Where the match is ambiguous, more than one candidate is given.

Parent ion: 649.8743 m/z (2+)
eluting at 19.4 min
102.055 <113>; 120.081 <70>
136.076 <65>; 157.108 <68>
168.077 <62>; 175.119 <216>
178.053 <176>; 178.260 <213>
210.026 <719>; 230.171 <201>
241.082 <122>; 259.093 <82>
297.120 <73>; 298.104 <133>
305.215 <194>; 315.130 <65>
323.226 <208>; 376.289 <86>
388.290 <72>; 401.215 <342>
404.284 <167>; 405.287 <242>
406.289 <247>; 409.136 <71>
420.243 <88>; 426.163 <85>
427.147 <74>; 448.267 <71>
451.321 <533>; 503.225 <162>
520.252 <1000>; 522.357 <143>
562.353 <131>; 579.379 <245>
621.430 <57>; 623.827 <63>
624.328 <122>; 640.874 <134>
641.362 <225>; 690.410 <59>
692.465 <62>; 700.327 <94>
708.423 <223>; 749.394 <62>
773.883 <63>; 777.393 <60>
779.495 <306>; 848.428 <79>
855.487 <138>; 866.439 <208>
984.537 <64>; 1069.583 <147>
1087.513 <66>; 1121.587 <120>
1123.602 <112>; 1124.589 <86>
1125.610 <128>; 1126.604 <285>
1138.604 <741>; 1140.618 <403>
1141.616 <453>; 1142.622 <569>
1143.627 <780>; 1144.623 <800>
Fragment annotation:
451.321,y1
522.357,y2
621.430,y3
692.465,y4
779.495,y5
520.252,b4
777.393,b7
848.428,b8
1125.610,y8-NH3
503.225,b4-NH3
749.394,a7
640.874,precursor-H2O²⁺
641.362,precursor-NH3²⁺
120.081,Imm-F
305.215,tag ion
Peptide call: RTFDSAVAK(tmtpro)
Match probability: 99%
Runners-up: none found
Elemental formula: C51[13C]7H96N14[15N]2O17; Calculated mass: 1297.7315 Da; Mass error: +2.0 ppm; Cleavages seen: 5 of 8; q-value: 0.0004

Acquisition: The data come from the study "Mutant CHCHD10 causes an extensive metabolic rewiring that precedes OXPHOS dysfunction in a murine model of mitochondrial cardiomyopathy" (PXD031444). Sample species: Mus musculus. Sample details: material: heart. Protease used: trypsin. The fragmentation method was HCD, and the measurements were made on Orbitrap Fusion Lumos.